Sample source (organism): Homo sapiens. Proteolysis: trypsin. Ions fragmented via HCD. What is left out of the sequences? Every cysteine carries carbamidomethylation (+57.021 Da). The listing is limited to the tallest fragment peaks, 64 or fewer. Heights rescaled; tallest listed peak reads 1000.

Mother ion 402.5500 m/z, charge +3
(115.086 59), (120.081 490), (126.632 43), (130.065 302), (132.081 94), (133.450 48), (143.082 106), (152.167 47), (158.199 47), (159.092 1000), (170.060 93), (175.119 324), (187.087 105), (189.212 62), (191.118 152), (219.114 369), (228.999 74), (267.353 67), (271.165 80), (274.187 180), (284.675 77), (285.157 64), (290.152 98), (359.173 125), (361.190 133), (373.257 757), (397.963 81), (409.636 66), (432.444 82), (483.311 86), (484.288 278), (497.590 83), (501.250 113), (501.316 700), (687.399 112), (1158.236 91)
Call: FAAAASWQVVR, probability 0.90
Modifications: none
Formula: C56H84N16O14
Calculated mass: 1204.6353 Da
Precursor error: -5.9 ppm
Explained intensity: 74%
Source protein: TERF1-interacting nuclear factor 2 (TINF2, Q9BSI4)
Location: 14-24
Neutral mass: 1204.628 Da
Order taken from the database: F1-A2, A5-S6
Ion assignments:
115.086 → internal AA-CO
120.081 → Imm-F
143.082 → internal AA
159.092 → Imm-W
175.119 → y1+
191.118 → a2+
219.114 → b2+
274.187 → y2+
285.157 → internal AAAA
290.152 → b3+
361.190 → b4+
373.257 → y3+
484.288 → y4-NH3+
501.250 → b6-H2O+
501.316 → y4+
687.399 → y5+